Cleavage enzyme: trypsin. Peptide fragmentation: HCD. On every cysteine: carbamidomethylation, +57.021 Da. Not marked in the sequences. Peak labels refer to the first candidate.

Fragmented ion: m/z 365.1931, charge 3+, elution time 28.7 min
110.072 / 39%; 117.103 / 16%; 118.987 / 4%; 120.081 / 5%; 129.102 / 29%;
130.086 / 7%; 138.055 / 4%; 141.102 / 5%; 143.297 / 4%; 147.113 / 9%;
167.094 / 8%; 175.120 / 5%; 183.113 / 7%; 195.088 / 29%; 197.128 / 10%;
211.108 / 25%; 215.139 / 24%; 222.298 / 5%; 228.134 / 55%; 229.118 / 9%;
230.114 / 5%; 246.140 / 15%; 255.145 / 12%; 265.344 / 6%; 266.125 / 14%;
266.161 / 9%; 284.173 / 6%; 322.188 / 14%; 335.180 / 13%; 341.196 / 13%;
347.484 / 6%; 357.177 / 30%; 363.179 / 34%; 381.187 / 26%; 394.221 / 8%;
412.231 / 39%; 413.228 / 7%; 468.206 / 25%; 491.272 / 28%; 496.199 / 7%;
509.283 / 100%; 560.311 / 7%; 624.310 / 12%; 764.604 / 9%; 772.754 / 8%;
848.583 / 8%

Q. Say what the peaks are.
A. 110.072 is H immonium, 129.102 is y1-H2O, 130.086 is y1-NH3, 147.113 is y1, 167.094 is GH-CO internal, 195.088 is GH internal, 211.108 is b2-NH3, 228.134 is b2, 229.118 is LD internal, 255.145 is y5++, 266.125 is AGH internal, 266.161 is y2-H2O, 284.173 is y2, 341.196 is y3, 357.177 is b3, 363.179 is PAGH internal, 394.221 is y4-H2O, 412.231 is y4, 509.283 is y5, 624.310 is y6

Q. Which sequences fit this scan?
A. VQELDPAGHK - near certain, 99%

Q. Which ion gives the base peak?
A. At m/z 509.283: y5, corresponding to the last 5 residues (PAGHK), charge 1+.

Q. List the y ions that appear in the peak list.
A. y1, y2, y3, y4, y5 and y6.

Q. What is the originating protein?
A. Ankyrin repeat domain-containing protein 11 (ANKRD11, Q6UB99), residues 2628 to 2637.